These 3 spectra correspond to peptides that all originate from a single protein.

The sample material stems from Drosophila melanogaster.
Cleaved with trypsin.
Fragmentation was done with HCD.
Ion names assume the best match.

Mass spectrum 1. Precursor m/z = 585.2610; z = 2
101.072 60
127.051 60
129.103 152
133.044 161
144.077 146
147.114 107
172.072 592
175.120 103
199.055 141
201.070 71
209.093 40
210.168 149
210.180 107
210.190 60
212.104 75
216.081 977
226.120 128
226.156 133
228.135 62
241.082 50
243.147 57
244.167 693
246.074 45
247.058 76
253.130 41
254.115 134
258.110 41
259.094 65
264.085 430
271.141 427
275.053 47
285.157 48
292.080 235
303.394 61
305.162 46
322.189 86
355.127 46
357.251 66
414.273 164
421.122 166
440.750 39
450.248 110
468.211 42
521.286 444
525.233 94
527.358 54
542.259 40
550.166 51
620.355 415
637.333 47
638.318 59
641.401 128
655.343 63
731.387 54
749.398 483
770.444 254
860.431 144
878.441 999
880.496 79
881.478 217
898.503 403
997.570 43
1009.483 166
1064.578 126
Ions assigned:
- 175.120: y1 +R
- 322.189: y2 +F
- 450.248: y3 +Q
- 521.286: y4 +A
- 620.355: y5 +V
- 749.398: y6 +E
- 878.441: y7 +E
- 1009.483: y8 +M
- 292.080: b2 +C[Carbamidomethyl]M
- 421.122: b3 +E
- 550.166: b4 +E
- 305.162: y2-17
- 731.387: y6-18
- 860.431: y7-18
- 133.044: a1
- 264.085: a2
- 101.072: imm(Q)
Interpretation: C[Carbamidomethyl]MEEVAQFR 0.99
Looks chimeric with: NGVQENLGLPK/2 at m/z 584.82, with y1 147.114, b2 172.072, y2 244.167, b3 271.141, y3 357.251, y4 414.273, y5 527.358, y6 641.401, y7 770.444, y8 898.503, y9 997.570

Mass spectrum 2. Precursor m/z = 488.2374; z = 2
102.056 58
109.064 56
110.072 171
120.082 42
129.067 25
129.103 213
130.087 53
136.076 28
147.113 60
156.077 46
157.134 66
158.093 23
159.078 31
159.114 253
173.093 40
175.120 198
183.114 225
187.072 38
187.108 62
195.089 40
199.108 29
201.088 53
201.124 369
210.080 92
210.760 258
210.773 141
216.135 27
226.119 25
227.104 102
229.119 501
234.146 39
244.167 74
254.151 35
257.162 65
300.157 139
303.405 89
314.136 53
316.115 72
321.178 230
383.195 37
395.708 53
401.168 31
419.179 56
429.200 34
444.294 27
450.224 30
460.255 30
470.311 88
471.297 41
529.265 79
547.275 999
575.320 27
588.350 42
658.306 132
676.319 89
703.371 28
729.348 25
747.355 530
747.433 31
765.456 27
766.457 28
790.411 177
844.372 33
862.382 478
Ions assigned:
- 147.113: y1 +K
- 234.146: y2 +S
- 321.178: y3 +S
- 450.224: y4 +E
- 547.275: y5 +P
- 676.319: y6 +E
- 747.355: y7 +A
- 862.382: y8 +D
- 229.119: b2 +LD
- 300.157: b3 +A
- 429.200: b4 +E
- 129.103: y1-18
- 130.087: y1-17
- 216.135: y2-18
- 529.265: y5-18
- 658.306: y6-18
- 729.348: y7-18
- 844.372: y8-18
- 201.124: a2
- 159.078: internal-DA-28
- 173.093: internal-AE-28
- 187.072: internal-DA
- 199.108: internal-EP-28
- 201.088: internal-AE
- 227.104: internal-EP
- 314.136: internal-PES
- 316.115: internal-DAE
- 401.168: internal-PESS
- 102.056: imm(E)
Interpretation: LDAEPESSK 0.99

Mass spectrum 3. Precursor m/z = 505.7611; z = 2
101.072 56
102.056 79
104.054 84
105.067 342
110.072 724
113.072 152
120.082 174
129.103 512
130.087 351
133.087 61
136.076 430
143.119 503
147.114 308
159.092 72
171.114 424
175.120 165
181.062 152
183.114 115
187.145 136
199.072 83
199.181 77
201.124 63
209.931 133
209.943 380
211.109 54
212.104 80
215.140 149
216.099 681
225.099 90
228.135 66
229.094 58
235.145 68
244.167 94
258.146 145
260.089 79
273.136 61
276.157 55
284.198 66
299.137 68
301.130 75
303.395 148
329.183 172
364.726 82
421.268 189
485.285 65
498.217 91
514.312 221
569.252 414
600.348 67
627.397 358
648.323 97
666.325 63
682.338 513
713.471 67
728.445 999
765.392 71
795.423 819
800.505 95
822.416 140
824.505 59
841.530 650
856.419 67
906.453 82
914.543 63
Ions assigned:
- 175.120: y1 +R
- 498.217: y3 +C[Carbamidomethyl]Y
- 569.252: y4 +A
- 682.338: y5 +L
- 795.423: y6 +L
- 216.099: b2 +SQ
- 329.183: b3 +L
- 906.453: y7-17
- 199.072: b2-17
- 101.072: imm(Q)
- 136.076: imm(Y)
Interpretation: SQLLAC[Carbamidomethyl]YR 0.99

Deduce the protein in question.
D.melanogaster coding region cloned by GAL4 enhancer trap line (Chchd3, Q24269).

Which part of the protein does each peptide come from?
SQLLACYR (168-175), CMEEVAQFR (184-192), LDAEPESSK (203-211).

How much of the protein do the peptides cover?
Out of 223 residues, 26; that is 12%.